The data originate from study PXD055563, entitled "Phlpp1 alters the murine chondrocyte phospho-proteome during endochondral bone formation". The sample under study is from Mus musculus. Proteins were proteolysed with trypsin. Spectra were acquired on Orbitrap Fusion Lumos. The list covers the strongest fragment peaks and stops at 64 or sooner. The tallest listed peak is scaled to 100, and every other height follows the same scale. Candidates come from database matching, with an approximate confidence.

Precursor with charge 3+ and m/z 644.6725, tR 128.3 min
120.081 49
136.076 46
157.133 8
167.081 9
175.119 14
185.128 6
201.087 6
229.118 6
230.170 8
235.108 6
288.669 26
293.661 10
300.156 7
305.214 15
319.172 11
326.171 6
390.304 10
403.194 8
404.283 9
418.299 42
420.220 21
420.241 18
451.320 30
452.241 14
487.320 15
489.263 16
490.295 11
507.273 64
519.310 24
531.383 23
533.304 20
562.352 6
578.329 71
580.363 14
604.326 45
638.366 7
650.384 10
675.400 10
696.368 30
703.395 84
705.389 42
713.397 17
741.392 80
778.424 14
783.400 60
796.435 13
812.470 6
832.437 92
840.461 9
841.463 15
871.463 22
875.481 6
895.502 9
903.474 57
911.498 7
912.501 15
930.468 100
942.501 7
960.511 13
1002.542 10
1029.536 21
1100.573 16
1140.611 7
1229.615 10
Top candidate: (+304.21)-DSPVEAVFSYLTGSR
Est. probability: 0.99
Mass error: -0.2 ppm; Matched intensity: 58%; Cleavages seen: 13 of 14; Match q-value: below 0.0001; Residues whose order the peaks leave open: G13-S14
Peak identities: y8 930.468 | b5 832.437 | b4 703.395 | b2 507.273 | y7 783.400 | b6 903.474 | immonium F 120.081 | immonium Y 136.076 | b3 604.326 | y6 696.368 | y4 420.220 | y9 1029.536 | y5 533.304 | b1 420.241 | b2-18 489.263 | y10 1100.573 | tag ion 305.214 | y1 175.119 | y3 319.172 | a4 675.400 | y11 1229.615 | b7 1002.542 | y4-17 403.194 | int. VEA 300.156 | int. VE 229.118 | int. FS 235.108 | int. EA 201.087 | int. PVE 326.171 | a6 875.481